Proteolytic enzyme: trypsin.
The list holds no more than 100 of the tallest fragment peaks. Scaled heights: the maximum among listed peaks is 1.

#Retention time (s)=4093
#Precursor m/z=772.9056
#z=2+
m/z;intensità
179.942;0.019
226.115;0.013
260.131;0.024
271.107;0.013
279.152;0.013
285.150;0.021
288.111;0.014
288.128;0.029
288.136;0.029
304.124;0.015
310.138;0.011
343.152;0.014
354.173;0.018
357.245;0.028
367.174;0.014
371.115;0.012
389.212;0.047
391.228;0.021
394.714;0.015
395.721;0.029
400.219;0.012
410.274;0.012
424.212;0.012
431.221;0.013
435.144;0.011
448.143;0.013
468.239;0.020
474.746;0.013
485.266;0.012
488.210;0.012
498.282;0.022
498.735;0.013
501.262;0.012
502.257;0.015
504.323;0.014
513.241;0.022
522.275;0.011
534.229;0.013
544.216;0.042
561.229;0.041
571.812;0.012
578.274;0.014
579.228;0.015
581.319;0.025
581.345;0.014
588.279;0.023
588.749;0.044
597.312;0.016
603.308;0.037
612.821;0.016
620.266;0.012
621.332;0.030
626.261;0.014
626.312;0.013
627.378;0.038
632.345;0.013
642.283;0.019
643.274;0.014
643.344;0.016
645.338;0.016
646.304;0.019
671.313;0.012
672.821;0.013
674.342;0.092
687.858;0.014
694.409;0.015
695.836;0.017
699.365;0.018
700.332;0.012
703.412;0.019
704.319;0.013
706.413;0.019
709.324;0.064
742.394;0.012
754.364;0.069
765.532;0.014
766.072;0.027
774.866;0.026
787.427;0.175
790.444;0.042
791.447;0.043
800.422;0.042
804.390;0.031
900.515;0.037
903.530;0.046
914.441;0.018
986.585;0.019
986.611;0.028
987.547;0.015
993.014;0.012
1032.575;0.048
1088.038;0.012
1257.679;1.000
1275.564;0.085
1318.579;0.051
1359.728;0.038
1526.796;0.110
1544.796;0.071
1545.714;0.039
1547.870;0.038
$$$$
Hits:
1) WTPQEISAQILMK	confident
Monoisotopic mass: 1543.8069 Da
Precursor error: -6.6 ppm
Cleavages seen: 7 of 12
Precursor neutral mass: 1543.797 Da
Identified fragments:
ion	m/z
y3	391.228
y4	504.323
y6	703.412
y7	790.444
y7^2+	395.721
y8	903.530
y9	1032.575
y11	1257.679
b2	288.136
b4	513.241
b5	642.283
y10-H2O^2+	571.812
b3-H2O	367.174
prec	1544.796
internal ISAQ	400.219
internal PQEI	468.239
internal PQEISA	626.312
y7 13C	791.447